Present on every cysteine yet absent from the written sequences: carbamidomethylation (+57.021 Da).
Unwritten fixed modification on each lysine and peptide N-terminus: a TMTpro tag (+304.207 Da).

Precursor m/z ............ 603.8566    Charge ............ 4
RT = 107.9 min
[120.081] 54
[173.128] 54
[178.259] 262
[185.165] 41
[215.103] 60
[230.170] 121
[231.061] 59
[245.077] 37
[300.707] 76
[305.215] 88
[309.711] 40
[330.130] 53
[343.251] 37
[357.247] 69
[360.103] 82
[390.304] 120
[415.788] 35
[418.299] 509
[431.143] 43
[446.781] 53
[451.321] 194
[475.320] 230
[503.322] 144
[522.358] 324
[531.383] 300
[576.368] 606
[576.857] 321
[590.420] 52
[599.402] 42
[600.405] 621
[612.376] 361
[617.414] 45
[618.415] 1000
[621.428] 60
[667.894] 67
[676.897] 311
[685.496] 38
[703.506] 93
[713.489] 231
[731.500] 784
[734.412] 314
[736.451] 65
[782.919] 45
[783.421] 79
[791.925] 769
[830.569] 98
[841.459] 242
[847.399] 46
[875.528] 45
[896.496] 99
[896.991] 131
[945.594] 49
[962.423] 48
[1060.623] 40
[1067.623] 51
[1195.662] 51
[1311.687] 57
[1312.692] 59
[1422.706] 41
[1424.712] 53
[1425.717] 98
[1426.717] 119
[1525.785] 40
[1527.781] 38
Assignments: F immonium at 120.081, internal-VD at 215.103, internal-DD at 231.061, internal-DE at 245.077, intact tag at 305.215, internal-VDD at 330.130, internal-DDE at 360.103, a1 at 390.304, b1 at 418.299, internal-DDEA at 431.143, y5^2 at 446.781, y1 at 451.321, y6^2 at 503.322, y2 at 522.358, b2 at 531.383, y7^2 at 576.857, a3 at 590.420, b3-18 at 600.405, y8^2 at 612.376, b3 at 618.415, y3 at 621.428, y9-18^2 at 667.894, y9^2 at 676.897, a4 at 703.506, b4-18 at 713.489, b4 at 731.500, y10^2 at 734.412, y4 at 736.451, y11-18^2 at 782.919, y11-18^2+i at 783.421, y11^2 at 791.925, b5 at 830.569, y12^2 at 841.459, y5-17 at 875.528, b13^2 at 896.496, b13^2+i at 896.991, b6 at 945.594, b7 at 1060.623
Likeliest peptide: LLSLVDDEAFIRDVAK
Assignment confidence: very strong
Modifications: only the fixed ones; Mass error: +2.1 ppm; Matched intensity: 77%; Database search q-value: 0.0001; Protein: Glycogen phosphorylase, brain form (Pygb, Q8CI94); Residues the ladder does not order: none

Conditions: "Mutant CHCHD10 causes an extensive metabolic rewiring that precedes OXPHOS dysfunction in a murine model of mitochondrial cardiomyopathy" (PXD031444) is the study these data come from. Sample organism: Mus musculus. Experimental condition: material: heart. The peptides result from digestion with trypsin. Tandem mass spectra were obtained on Orbitrap Fusion Lumos by means of HCD fragmentation.